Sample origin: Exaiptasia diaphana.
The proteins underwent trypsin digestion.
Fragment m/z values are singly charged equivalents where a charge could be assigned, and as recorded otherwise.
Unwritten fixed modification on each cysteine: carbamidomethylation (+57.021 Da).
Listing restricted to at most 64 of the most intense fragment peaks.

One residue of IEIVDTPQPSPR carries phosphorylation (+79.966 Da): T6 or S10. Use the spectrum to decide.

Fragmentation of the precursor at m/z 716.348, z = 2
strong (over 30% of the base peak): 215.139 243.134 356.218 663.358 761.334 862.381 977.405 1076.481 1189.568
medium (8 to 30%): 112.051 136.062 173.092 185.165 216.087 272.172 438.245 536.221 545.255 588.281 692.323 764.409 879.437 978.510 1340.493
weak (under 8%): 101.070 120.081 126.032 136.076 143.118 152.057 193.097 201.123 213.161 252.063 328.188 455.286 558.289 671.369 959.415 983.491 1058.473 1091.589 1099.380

The observation of y4 at 536.221 and y6 at 761.334 is consistent with S10 and inconsistent with T6. The site of modification is S10; the peptide is IEIVDTPQPS(+79.97)PR.

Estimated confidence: confident
Labelled peaks: 243.134 [b2]; 977.405 [y8]; 356.218 [b3]; 761.334 [y6]; 1076.481 [y9]; 1189.568 [y10]; 663.358 [y6-H3PO4]; 862.381 [y7]; 215.139 [a2]; 536.221 [y4]; 272.172 [y2]; 438.245 [y4-H3PO4]; 764.409 [y7-H3PO4]; 185.165 [int(IV-CO)]; 1091.589 [y10-H3PO4]; 1058.473 [y9-H2O]; 455.286 [b4]; 213.161 [int(IV)]; 328.188 [int(IVD)]; 101.070 [imm. Q]